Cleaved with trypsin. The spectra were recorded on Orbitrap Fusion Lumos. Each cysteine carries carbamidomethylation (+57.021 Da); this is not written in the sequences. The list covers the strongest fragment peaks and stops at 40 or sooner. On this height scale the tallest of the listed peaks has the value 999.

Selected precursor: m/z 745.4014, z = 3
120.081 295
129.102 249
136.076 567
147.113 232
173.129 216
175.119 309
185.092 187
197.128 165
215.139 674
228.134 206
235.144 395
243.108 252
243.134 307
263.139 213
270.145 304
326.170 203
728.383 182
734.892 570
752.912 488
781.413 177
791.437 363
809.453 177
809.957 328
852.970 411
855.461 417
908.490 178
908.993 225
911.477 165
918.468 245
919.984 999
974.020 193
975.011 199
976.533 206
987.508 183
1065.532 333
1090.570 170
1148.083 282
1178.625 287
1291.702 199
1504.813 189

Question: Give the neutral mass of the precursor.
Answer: Taking the proton mass 1.00728 off the m/z and then multiplying by 3 gives 2233.182 Da.

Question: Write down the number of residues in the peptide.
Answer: It has 20 residues.

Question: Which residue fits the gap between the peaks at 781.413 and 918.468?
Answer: The peaks are 137.055 apart, matching histidine (H) with residue mass 137.059.

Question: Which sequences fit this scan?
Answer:
1. SSINQSIGGVILFHETLYQK (confident)

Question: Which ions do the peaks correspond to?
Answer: 136.076 (immonium Y), 752.912 (y13++), 852.970 (y15++), 1065.532 (y8+), 809.957 (y14++ M+1), 270.145 (b3-H2O+), 120.081 (immonium F), 1178.625 (y9+), 129.102 (y1-H2O+), 918.468 (y7+), 147.113 (y1+), 908.993 (y16-NH3++ M+1), 228.134 (internal IGG), 1291.702 (y10+), 974.020 (y17++), 1504.813 (y13+), 908.490 (y16-NH3++), 781.413 (y6+), 809.453 (y14++)

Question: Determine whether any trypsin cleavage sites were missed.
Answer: No missed cleavages.

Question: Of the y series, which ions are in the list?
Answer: y1, y6, y7, y8, y9, y10, y13, y14, y15 and y17.